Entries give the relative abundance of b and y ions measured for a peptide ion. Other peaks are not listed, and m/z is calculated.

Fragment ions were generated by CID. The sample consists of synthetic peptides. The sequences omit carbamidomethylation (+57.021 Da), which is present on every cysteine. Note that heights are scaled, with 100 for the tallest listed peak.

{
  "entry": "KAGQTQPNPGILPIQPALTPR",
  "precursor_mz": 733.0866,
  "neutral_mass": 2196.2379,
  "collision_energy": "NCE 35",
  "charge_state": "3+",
  "ms2": [
  {"mz": 272.172, "intensity": 3, "ion": "y2"},
  {"mz": 373.219, "intensity": 8, "ion": "y3"},
  {"mz": 385.219, "intensity": 2, "ion": "b4"},
  {"mz": 391.730, "intensity": 2, "ion": "y7++"},
  {"mz": 461.741, "intensity": 2, "ion": "b9++"},
  {"mz": 486.267, "intensity": 7, "ion": "b5"},
  {"mz": 490.251, "intensity": 2, "ion": "b10++"},
  {"mz": 496.798, "intensity": 36, "ion": "y9++"},
  {"mz": 546.793, "intensity": 26, "ion": "b11++"},
  {"mz": 553.340, "intensity": 25, "ion": "y10++"},
  {"mz": 557.341, "intensity": 3, "ion": "y5"},
  {"mz": 603.336, "intensity": 66, "ion": "b12++"},
  {"mz": 614.326, "intensity": 13, "ion": "b6"},
  {"mz": 638.393, "intensity": 1, "ion": "y12++"},
  {"mz": 651.862, "intensity": 7, "ion": "b13++"},
  {"mz": 654.393, "intensity": 33, "ion": "y6"},
  {"mz": 686.919, "intensity": 4, "ion": "y13++"},
  {"mz": 708.404, "intensity": 11, "ion": "b14++"},
  {"mz": 711.378, "intensity": 11, "ion": "b7"},
  {"mz": 743.941, "intensity": 2, "ion": "y14++"},
  {"mz": 772.433, "intensity": 25, "ion": "b15++"},
  {"mz": 782.452, "intensity": 12, "ion": "y7"},
  {"mz": 792.467, "intensity": 5, "ion": "y15++"},
  {"mz": 825.421, "intensity": 6, "ion": "b8"},
  {"mz": 856.478, "intensity": 3, "ion": "b17++"},
  {"mz": 895.536, "intensity": 6, "ion": "y8"},
  {"mz": 907.020, "intensity": 1, "ion": "y17++"},
  {"mz": 913.020, "intensity": 21, "ion": "b18++"},
  {"mz": 922.474, "intensity": 2, "ion": "b9"},
  {"mz": 963.544, "intensity": 11, "ion": "b19++"},
  {"mz": 971.049, "intensity": 2, "ion": "y18++"},
  {"mz": 979.496, "intensity": 4, "ion": "b10"},
  {"mz": 992.589, "intensity": 100, "ion": "y9"},
  {"mz": 1012.070, "intensity": 3, "ion": "b20++"},
  {"mz": 1035.079, "intensity": 7, "ion": "y20++"},
  {"mz": 1092.580, "intensity": 12, "ion": "b11"},
  {"mz": 1105.673, "intensity": 9, "ion": "y10"},
  {"mz": 1205.664, "intensity": 22, "ion": "b12"}
]
}

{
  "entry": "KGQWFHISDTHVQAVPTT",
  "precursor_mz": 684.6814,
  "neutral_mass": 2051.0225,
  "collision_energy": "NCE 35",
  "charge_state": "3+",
  "ms2": [
  {"mz": 318.166, "intensity": 25, "ion": "y3"},
  {"mz": 616.330, "intensity": 5, "ion": "y6"},
  {"mz": 782.886, "intensity": 3, "ion": "b13++"},
  {"mz": 818.405, "intensity": 8, "ion": "b14++"},
  {"mz": 867.939, "intensity": 100, "ion": "b15++"},
  {"mz": 916.466, "intensity": 2, "ion": "b16++"},
  {"mz": 966.989, "intensity": 27, "ion": "b17++"}
]
}

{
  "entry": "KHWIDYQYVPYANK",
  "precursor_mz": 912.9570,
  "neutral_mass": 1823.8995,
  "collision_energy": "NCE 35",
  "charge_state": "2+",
  "ms2": [
  {"mz": 261.156, "intensity": 1, "ion": "y2"},
  {"mz": 266.161, "intensity": 1, "ion": "b2"},
  {"mz": 332.193, "intensity": 5, "ion": "y3"},
  {"mz": 452.240, "intensity": 3, "ion": "b3"},
  {"mz": 495.256, "intensity": 2, "ion": "y4"},
  {"mz": 565.325, "intensity": 4, "ion": "b4"},
  {"mz": 592.309, "intensity": 62, "ion": "y5"},
  {"mz": 680.352, "intensity": 11, "ion": "b5"},
  {"mz": 691.377, "intensity": 8, "ion": "y6"},
  {"mz": 780.380, "intensity": 2, "ion": "y12++"},
  {"mz": 782.883, "intensity": 2, "ion": "b12++"},
  {"mz": 839.904, "intensity": 12, "ion": "b13++"},
  {"mz": 843.415, "intensity": 6, "ion": "b6"},
  {"mz": 848.910, "intensity": 100, "ion": "y13++"},
  {"mz": 854.441, "intensity": 14, "ion": "y7"},
  {"mz": 971.473, "intensity": 6, "ion": "b7"},
  {"mz": 982.499, "intensity": 4, "ion": "y8"},
  {"mz": 1134.537, "intensity": 9, "ion": "b8"},
  {"mz": 1145.563, "intensity": 22, "ion": "y9"},
  {"mz": 1233.605, "intensity": 73, "ion": "b9"},
  {"mz": 1260.589, "intensity": 16, "ion": "y10"},
  {"mz": 1330.658, "intensity": 1, "ion": "b10"},
  {"mz": 1373.674, "intensity": 19, "ion": "y11"},
  {"mz": 1493.721, "intensity": 4, "ion": "b11"},
  {"mz": 1559.753, "intensity": 25, "ion": "y12"},
  {"mz": 1564.758, "intensity": 5, "ion": "b12"}
]
}

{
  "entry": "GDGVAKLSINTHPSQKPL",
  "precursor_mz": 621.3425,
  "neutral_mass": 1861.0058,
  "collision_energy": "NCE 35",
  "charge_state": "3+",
  "ms2": [
  {"mz": 229.155, "intensity": 27, "ion": "y2"},
  {"mz": 230.077, "intensity": 4, "ion": "b3"},
  {"mz": 329.146, "intensity": 3, "ion": "b4"},
  {"mz": 335.200, "intensity": 4, "ion": "y6++"},
  {"mz": 357.250, "intensity": 4, "ion": "y3"},
  {"mz": 400.183, "intensity": 4, "ion": "b5"},
  {"mz": 403.730, "intensity": 4, "ion": "y7++"},
  {"mz": 454.253, "intensity": 2, "ion": "y8++"},
  {"mz": 478.264, "intensity": 1, "ion": "b10++"},
  {"mz": 485.308, "intensity": 2, "ion": "y4"},
  {"mz": 511.275, "intensity": 7, "ion": "y9++"},
  {"mz": 528.278, "intensity": 6, "ion": "b6"},
  {"mz": 567.817, "intensity": 6, "ion": "y10++"},
  {"mz": 572.340, "intensity": 11, "ion": "y5"},
  {"mz": 597.317, "intensity": 19, "ion": "b12++"},
  {"mz": 611.333, "intensity": 8, "ion": "y11++"},
  {"mz": 641.362, "intensity": 8, "ion": "b7"},
  {"mz": 667.875, "intensity": 15, "ion": "y12++"},
  {"mz": 669.393, "intensity": 61, "ion": "y6"},
  {"mz": 689.360, "intensity": 2, "ion": "b14++"},
  {"mz": 728.394, "intensity": 5, "ion": "b8"},
  {"mz": 731.922, "intensity": 21, "ion": "y13++"},
  {"mz": 753.389, "intensity": 16, "ion": "b15++"},
  {"mz": 767.441, "intensity": 36, "ion": "y14++"},
  {"mz": 806.452, "intensity": 3, "ion": "y7"},
  {"mz": 816.975, "intensity": 2, "ion": "y15++"},
  {"mz": 817.436, "intensity": 100, "ion": "b16++"},
  {"mz": 841.478, "intensity": 4, "ion": "b9"},
  {"mz": 845.486, "intensity": 6, "ion": "y16++"},
  {"mz": 865.963, "intensity": 11, "ion": "b17++"},
  {"mz": 907.500, "intensity": 2, "ion": "y8"},
  {"mz": 955.521, "intensity": 4, "ion": "b10"},
  {"mz": 1021.543, "intensity": 3, "ion": "y9"},
  {"mz": 1056.568, "intensity": 10, "ion": "b11"},
  {"mz": 1193.627, "intensity": 9, "ion": "b12"}
]
}

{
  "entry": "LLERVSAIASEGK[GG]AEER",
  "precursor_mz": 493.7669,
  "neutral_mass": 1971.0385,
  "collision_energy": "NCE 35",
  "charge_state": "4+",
  "ms2": [
  {"mz": 227.175, "intensity": 5, "ion": "b2"},
  {"mz": 304.162, "intensity": 3, "ion": "y2"},
  {"mz": 349.713, "intensity": 2, "ion": "b6++"},
  {"mz": 364.176, "intensity": 1, "ion": "y9+++"},
  {"mz": 373.693, "intensity": 1, "ion": "y5++"},
  {"mz": 385.232, "intensity": 3, "ion": "b7++"},
  {"mz": 402.204, "intensity": 10, "ion": "y6++"},
  {"mz": 425.549, "intensity": 1, "ion": "y11+++"},
  {"mz": 433.204, "intensity": 3, "ion": "y3"},
  {"mz": 441.774, "intensity": 3, "ion": "b8++"},
  {"mz": 454.560, "intensity": 2, "ion": "y12+++"},
  {"mz": 466.725, "intensity": 2, "ion": "y7++"},
  {"mz": 477.293, "intensity": 3, "ion": "b9++"},
  {"mz": 504.241, "intensity": 5, "ion": "y4"},
  {"mz": 510.241, "intensity": 8, "ion": "y8++"},
  {"mz": 539.617, "intensity": 3, "ion": "y14+++"},
  {"mz": 545.760, "intensity": 13, "ion": "y9++"},
  {"mz": 582.631, "intensity": 100, "ion": "y15+++"},
  {"mz": 585.330, "intensity": 1, "ion": "b11++"},
  {"mz": 602.302, "intensity": 5, "ion": "y10++"},
  {"mz": 611.388, "intensity": 1, "ion": "b5"},
  {"mz": 613.841, "intensity": 1, "ion": "b12++"},
  {"mz": 620.325, "intensity": 17, "ion": "y16+++"},
  {"mz": 637.820, "intensity": 3, "ion": "y11++"},
  {"mz": 681.336, "intensity": 3, "ion": "y12++"},
  {"mz": 698.420, "intensity": 1, "ion": "b6"},
  {"mz": 769.457, "intensity": 5, "ion": "b7"},
  {"mz": 770.428, "intensity": 2, "ion": "b14++"},
  {"mz": 803.401, "intensity": 2, "ion": "y6"},
  {"mz": 882.541, "intensity": 1, "ion": "b8"}
]
}

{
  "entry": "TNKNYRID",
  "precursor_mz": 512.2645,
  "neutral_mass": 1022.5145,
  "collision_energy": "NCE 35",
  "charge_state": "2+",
  "ms2": [
  {"mz": 216.098, "intensity": 10, "ion": "b2"},
  {"mz": 229.622, "intensity": 2, "ion": "b4++"},
  {"mz": 247.129, "intensity": 2, "ion": "y2"},
  {"mz": 344.193, "intensity": 6, "ion": "b3"},
  {"mz": 389.204, "intensity": 12, "ion": "b6++"},
  {"mz": 403.230, "intensity": 12, "ion": "y3"},
  {"mz": 404.719, "intensity": 49, "ion": "y6++"},
  {"mz": 445.746, "intensity": 31, "ion": "b7++"},
  {"mz": 458.236, "intensity": 20, "ion": "b4"},
  {"mz": 461.741, "intensity": 20, "ion": "y7++"},
  {"mz": 566.293, "intensity": 31, "ion": "y4"},
  {"mz": 621.299, "intensity": 4, "ion": "b5"},
  {"mz": 680.336, "intensity": 100, "ion": "y5"},
  {"mz": 777.400, "intensity": 6, "ion": "b6"},
  {"mz": 808.431, "intensity": 41, "ion": "y6"}
]
}

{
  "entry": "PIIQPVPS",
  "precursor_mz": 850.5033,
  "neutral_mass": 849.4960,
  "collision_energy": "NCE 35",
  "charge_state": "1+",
  "ms2": [
  {"mz": 324.228, "intensity": 3, "ion": "b3"},
  {"mz": 399.224, "intensity": 5, "ion": "y4"},
  {"mz": 452.287, "intensity": 26, "ion": "b4"},
  {"mz": 527.282, "intensity": 5, "ion": "y5"},
  {"mz": 549.340, "intensity": 4, "ion": "b5"},
  {"mz": 640.366, "intensity": 3, "ion": "y6"},
  {"mz": 648.408, "intensity": 100, "ion": "b6"},
  {"mz": 745.461, "intensity": 23, "ion": "b7"}
]
}

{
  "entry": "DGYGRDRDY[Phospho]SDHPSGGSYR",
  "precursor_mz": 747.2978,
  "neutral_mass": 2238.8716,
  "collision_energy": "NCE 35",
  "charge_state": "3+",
  "ms2": [
  {"mz": 362.175, "intensity": 11, "ion": "y7++"},
  {"mz": 410.688, "intensity": 26, "ion": "b7++"},
  {"mz": 430.704, "intensity": 15, "ion": "y8++"},
  {"mz": 468.202, "intensity": 63, "ion": "b8++"},
  {"mz": 539.257, "intensity": 7, "ion": "y5"},
  {"mz": 549.242, "intensity": 7, "ion": "b5"},
  {"mz": 626.289, "intensity": 15, "ion": "y6"},
  {"mz": 633.233, "intensity": 52, "ion": "b10++"},
  {"mz": 653.248, "intensity": 19, "ion": "y11++"},
  {"mz": 664.269, "intensity": 26, "ion": "b6"},
  {"mz": 690.746, "intensity": 100, "ion": "b11++"},
  {"mz": 710.762, "intensity": 22, "ion": "y12++"},
  {"mz": 723.342, "intensity": 100, "ion": "y7"},
  {"mz": 759.276, "intensity": 22, "ion": "b12++"},
  {"mz": 788.812, "intensity": 30, "ion": "y13++"},
  {"mz": 807.802, "intensity": 7, "ion": "b13++"},
  {"mz": 846.326, "intensity": 4, "ion": "y14++"},
  {"mz": 860.401, "intensity": 93, "ion": "y8"},
  {"mz": 935.397, "intensity": 4, "ion": "b8"},
  {"mz": 1033.387, "intensity": 4, "ion": "b18++"},
  {"mz": 1265.458, "intensity": 4, "ion": "b10"},
  {"mz": 1305.490, "intensity": 19, "ion": "y11"},
  {"mz": 1380.485, "intensity": 11, "ion": "b11"}
]
}

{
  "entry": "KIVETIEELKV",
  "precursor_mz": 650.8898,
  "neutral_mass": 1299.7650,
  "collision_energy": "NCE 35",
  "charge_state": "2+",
  "ms2": [
  {"mz": 242.186, "intensity": 16, "ion": "b2"},
  {"mz": 246.181, "intensity": 16, "ion": "y2"},
  {"mz": 341.255, "intensity": 8, "ion": "b3"},
  {"mz": 359.265, "intensity": 22, "ion": "y3"},
  {"mz": 407.239, "intensity": 1, "ion": "b7++"},
  {"mz": 470.297, "intensity": 11, "ion": "b4"},
  {"mz": 471.761, "intensity": 4, "ion": "b8++"},
  {"mz": 488.308, "intensity": 9, "ion": "y4"},
  {"mz": 528.303, "intensity": 2, "ion": "b9++"},
  {"mz": 571.345, "intensity": 7, "ion": "b5"},
  {"mz": 586.842, "intensity": 1, "ion": "y10++"},
  {"mz": 592.350, "intensity": 8, "ion": "b10++"},
  {"mz": 617.350, "intensity": 12, "ion": "y5"},
  {"mz": 684.429, "intensity": 14, "ion": "b6"},
  {"mz": 730.435, "intensity": 10, "ion": "y6"},
  {"mz": 813.472, "intensity": 16, "ion": "b7"},
  {"mz": 831.482, "intensity": 22, "ion": "y7"},
  {"mz": 942.514, "intensity": 60, "ion": "b8"},
  {"mz": 960.525, "intensity": 28, "ion": "y8"},
  {"mz": 1055.598, "intensity": 100, "ion": "b9"},
  {"mz": 1059.593, "intensity": 65, "ion": "y9"},
  {"mz": 1172.677, "intensity": 34, "ion": "y10"},
  {"mz": 1183.693, "intensity": 3, "ion": "b10"}
]
}

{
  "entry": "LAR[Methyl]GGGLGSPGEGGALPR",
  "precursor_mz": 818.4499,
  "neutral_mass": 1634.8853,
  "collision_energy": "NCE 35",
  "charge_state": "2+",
  "ms2": [
  {"mz": 272.172, "intensity": 10, "ion": "y2"},
  {"mz": 355.245, "intensity": 9, "ion": "b3"},
  {"mz": 385.256, "intensity": 5, "ion": "y3"},
  {"mz": 412.267, "intensity": 3, "ion": "b4"},
  {"mz": 427.230, "intensity": 2, "ion": "y9++"},
  {"mz": 440.754, "intensity": 2, "ion": "b10++"},
  {"mz": 456.293, "intensity": 3, "ion": "y4"},
  {"mz": 469.288, "intensity": 6, "ion": "b5"},
  {"mz": 499.257, "intensity": 2, "ion": "y11++"},
  {"mz": 513.314, "intensity": 6, "ion": "y5"},
  {"mz": 526.310, "intensity": 3, "ion": "b6"},
  {"mz": 533.786, "intensity": 5, "ion": "b12++"},
  {"mz": 555.799, "intensity": 2, "ion": "y12++"},
  {"mz": 562.296, "intensity": 2, "ion": "b13++"},
  {"mz": 570.336, "intensity": 100, "ion": "y6"},
  {"mz": 590.807, "intensity": 19, "ion": "b14++"},
  {"mz": 626.326, "intensity": 7, "ion": "b15++"},
  {"mz": 639.394, "intensity": 8, "ion": "b7"},
  {"mz": 641.331, "intensity": 3, "ion": "y15++"},
  {"mz": 682.868, "intensity": 2, "ion": "b16++"},
  {"mz": 696.415, "intensity": 10, "ion": "b8"},
  {"mz": 699.378, "intensity": 4, "ion": "y7"},
  {"mz": 726.389, "intensity": 8, "ion": "y16++"},
  {"mz": 731.394, "intensity": 3, "ion": "b17++"},
  {"mz": 756.400, "intensity": 10, "ion": "y8"},
  {"mz": 761.908, "intensity": 6, "ion": "y17++"},
  {"mz": 783.447, "intensity": 29, "ion": "b9"},
  {"mz": 853.453, "intensity": 66, "ion": "y9"},
  {"mz": 880.500, "intensity": 2, "ion": "b10"},
  {"mz": 937.521, "intensity": 5, "ion": "b11"},
  {"mz": 940.485, "intensity": 18, "ion": "y10"},
  {"mz": 997.506, "intensity": 41, "ion": "y11"},
  {"mz": 1066.564, "intensity": 79, "ion": "b12"},
  {"mz": 1110.590, "intensity": 9, "ion": "y12"},
  {"mz": 1123.585, "intensity": 4, "ion": "b13"},
  {"mz": 1167.612, "intensity": 10, "ion": "y13"},
  {"mz": 1180.607, "intensity": 6, "ion": "b14"},
  {"mz": 1224.633, "intensity": 20, "ion": "y14"},
  {"mz": 1251.644, "intensity": 18, "ion": "b15"},
  {"mz": 1281.655, "intensity": 69, "ion": "y15"},
  {"mz": 1364.728, "intensity": 44, "ion": "b16"},
  {"mz": 1461.781, "intensity": 5, "ion": "b17"}
]
}

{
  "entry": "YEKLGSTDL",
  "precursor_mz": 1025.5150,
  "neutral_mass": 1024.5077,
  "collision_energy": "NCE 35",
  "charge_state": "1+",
  "ms2": [
  {"mz": 293.113, "intensity": 2, "ion": "b2"},
  {"mz": 421.208, "intensity": 13, "ion": "b3"},
  {"mz": 435.209, "intensity": 2, "ion": "y4"},
  {"mz": 534.292, "intensity": 48, "ion": "b4"},
  {"mz": 591.314, "intensity": 16, "ion": "b5"},
  {"mz": 605.314, "intensity": 21, "ion": "y6"},
  {"mz": 678.346, "intensity": 22, "ion": "b6"},
  {"mz": 733.409, "intensity": 90, "ion": "y7"},
  {"mz": 779.393, "intensity": 30, "ion": "b7"},
  {"mz": 862.452, "intensity": 5, "ion": "y8"},
  {"mz": 894.420, "intensity": 100, "ion": "b8"}
]
}

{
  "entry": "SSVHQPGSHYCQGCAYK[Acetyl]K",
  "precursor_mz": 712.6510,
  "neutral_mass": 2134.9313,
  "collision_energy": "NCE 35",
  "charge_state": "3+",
  "ms2": [
  {"mz": 274.140, "intensity": 3, "ion": "b3"},
  {"mz": 317.218, "intensity": 7, "ion": "y2"},
  {"mz": 318.659, "intensity": 2, "ion": "b6++"},
  {"mz": 356.178, "intensity": 1, "ion": "y5++"},
  {"mz": 384.689, "intensity": 2, "ion": "y6++"},
  {"mz": 390.685, "intensity": 1, "ion": "b8++"},
  {"mz": 411.199, "intensity": 14, "ion": "b4"},
  {"mz": 448.718, "intensity": 2, "ion": "y7++"},
  {"mz": 459.215, "intensity": 4, "ion": "b9++"},
  {"mz": 480.282, "intensity": 4, "ion": "y3"},
  {"mz": 528.734, "intensity": 4, "ion": "y8++"},
  {"mz": 539.257, "intensity": 25, "ion": "b5"},
  {"mz": 540.747, "intensity": 7, "ion": "b10++"},
  {"mz": 551.319, "intensity": 4, "ion": "y4"},
  {"mz": 610.265, "intensity": 8, "ion": "y9++"},
  {"mz": 620.762, "intensity": 10, "ion": "b11++"},
  {"mz": 636.310, "intensity": 5, "ion": "b6"},
  {"mz": 678.795, "intensity": 7, "ion": "y10++"},
  {"mz": 684.791, "intensity": 18, "ion": "b12++"},
  {"mz": 693.331, "intensity": 2, "ion": "b7"},
  {"mz": 722.311, "intensity": 1, "ion": "y11++"},
  {"mz": 750.822, "intensity": 2, "ion": "y12++"},
  {"mz": 768.371, "intensity": 8, "ion": "y6"},
  {"mz": 780.363, "intensity": 4, "ion": "b8"},
  {"mz": 793.317, "intensity": 3, "ion": "b14++"},
  {"mz": 799.348, "intensity": 100, "ion": "y13++"},
  {"mz": 828.836, "intensity": 8, "ion": "b15++"},
  {"mz": 863.377, "intensity": 8, "ion": "y14++"},
  {"mz": 896.429, "intensity": 8, "ion": "y7"},
  {"mz": 910.367, "intensity": 6, "ion": "b16++"},
  {"mz": 917.422, "intensity": 7, "ion": "b9"},
  {"mz": 931.907, "intensity": 30, "ion": "y15++"},
  {"mz": 981.441, "intensity": 1, "ion": "y16++"},
  {"mz": 995.420, "intensity": 15, "ion": "b17++"},
  {"mz": 1056.460, "intensity": 12, "ion": "y8"},
  {"mz": 1219.523, "intensity": 6, "ion": "y9"}
]
}

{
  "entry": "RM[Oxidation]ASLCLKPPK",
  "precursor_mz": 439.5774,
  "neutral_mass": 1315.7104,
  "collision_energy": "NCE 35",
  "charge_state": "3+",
  "ms2": [
  {"mz": 147.113, "intensity": 5, "ion": "y1"},
  {"mz": 171.113, "intensity": 2, "ion": "y3++"},
  {"mz": 231.610, "intensity": 5, "ion": "b4++"},
  {"mz": 235.160, "intensity": 1, "ion": "y4++"},
  {"mz": 244.166, "intensity": 4, "ion": "y2"},
  {"mz": 288.152, "intensity": 4, "ion": "b5++"},
  {"mz": 291.702, "intensity": 2, "ion": "y5++"},
  {"mz": 304.144, "intensity": 1, "ion": "b2"},
  {"mz": 341.218, "intensity": 31, "ion": "y3"},
  {"mz": 368.167, "intensity": 4, "ion": "b6++"},
  {"mz": 371.718, "intensity": 10, "ion": "y6++"},
  {"mz": 375.181, "intensity": 3, "ion": "b3"},
  {"mz": 424.710, "intensity": 5, "ion": "b7++"},
  {"mz": 428.260, "intensity": 100, "ion": "y7++"},
  {"mz": 462.213, "intensity": 14, "ion": "b4"},
  {"mz": 469.313, "intensity": 13, "ion": "y4"},
  {"mz": 471.776, "intensity": 1, "ion": "y8++"},
  {"mz": 488.757, "intensity": 4, "ion": "b8++"},
  {"mz": 537.283, "intensity": 13, "ion": "b9++"},
  {"mz": 575.297, "intensity": 26, "ion": "b5"},
  {"mz": 580.812, "intensity": 1, "ion": "y10++"},
  {"mz": 582.397, "intensity": 19, "ion": "y5"},
  {"mz": 585.810, "intensity": 31, "ion": "b10++"},
  {"mz": 735.328, "intensity": 8, "ion": "b6"},
  {"mz": 742.428, "intensity": 11, "ion": "y6"},
  {"mz": 848.412, "intensity": 12, "ion": "b7"},
  {"mz": 976.507, "intensity": 4, "ion": "b8"}
]
}

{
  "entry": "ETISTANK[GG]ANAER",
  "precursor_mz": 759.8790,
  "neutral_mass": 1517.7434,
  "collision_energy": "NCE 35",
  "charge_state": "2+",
  "ms2": [
  {"mz": 231.098, "intensity": 3, "ion": "b2"},
  {"mz": 304.162, "intensity": 17, "ion": "y2"},
  {"mz": 344.182, "intensity": 4, "ion": "b3"},
  {"mz": 375.199, "intensity": 29, "ion": "y3"},
  {"mz": 401.712, "intensity": 2, "ion": "y6++"},
  {"mz": 431.214, "intensity": 4, "ion": "b4"},
  {"mz": 458.733, "intensity": 2, "ion": "y7++"},
  {"mz": 489.242, "intensity": 67, "ion": "y4"},
  {"mz": 494.252, "intensity": 8, "ion": "y8++"},
  {"mz": 515.762, "intensity": 3, "ion": "b9++"},
  {"mz": 532.261, "intensity": 4, "ion": "b5"},
  {"mz": 544.776, "intensity": 25, "ion": "y9++"},
  {"mz": 560.279, "intensity": 100, "ion": "y5"},
  {"mz": 588.292, "intensity": 60, "ion": "y10++"},
  {"mz": 603.298, "intensity": 6, "ion": "b6"},
  {"mz": 608.302, "intensity": 3, "ion": "b11++"},
  {"mz": 644.834, "intensity": 65, "ion": "y11++"},
  {"mz": 672.823, "intensity": 1, "ion": "b12++"},
  {"mz": 695.358, "intensity": 11, "ion": "y12++"},
  {"mz": 717.341, "intensity": 7, "ion": "b7"},
  {"mz": 802.417, "intensity": 36, "ion": "y6"},
  {"mz": 916.460, "intensity": 92, "ion": "y7"},
  {"mz": 959.479, "intensity": 23, "ion": "b8"},
  {"mz": 987.497, "intensity": 70, "ion": "y8"},
  {"mz": 1030.516, "intensity": 20, "ion": "b9"},
  {"mz": 1088.544, "intensity": 40, "ion": "y9"},
  {"mz": 1144.559, "intensity": 11, "ion": "b10"},
  {"mz": 1175.576, "intensity": 54, "ion": "y10"},
  {"mz": 1215.596, "intensity": 8, "ion": "b11"},
  {"mz": 1288.660, "intensity": 7, "ion": "y11"},
  {"mz": 1344.639, "intensity": 13, "ion": "b12"}
]
}